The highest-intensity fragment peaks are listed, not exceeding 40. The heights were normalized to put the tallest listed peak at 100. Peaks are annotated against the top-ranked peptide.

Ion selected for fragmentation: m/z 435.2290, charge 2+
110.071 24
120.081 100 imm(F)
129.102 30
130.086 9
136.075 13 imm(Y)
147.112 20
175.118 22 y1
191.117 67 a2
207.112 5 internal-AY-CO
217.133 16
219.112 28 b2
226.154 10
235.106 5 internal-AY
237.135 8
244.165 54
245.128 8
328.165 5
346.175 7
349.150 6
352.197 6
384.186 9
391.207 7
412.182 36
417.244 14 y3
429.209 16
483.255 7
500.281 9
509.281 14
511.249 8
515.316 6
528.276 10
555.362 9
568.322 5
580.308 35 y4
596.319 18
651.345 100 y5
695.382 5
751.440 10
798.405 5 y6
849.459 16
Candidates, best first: {"AFAYLER": "99%"}
Molecular formula: C41H60N10O11; Calculated monoisotopic mass: 868.4443 Da; Error: -1.0 ppm; Observed mass: 868.443 Da; Order not shown by the fragments: L5-E6

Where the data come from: Conditions of this sample: material: cell pellet. Cleaved with trypsin. The instrument was Q Exactive.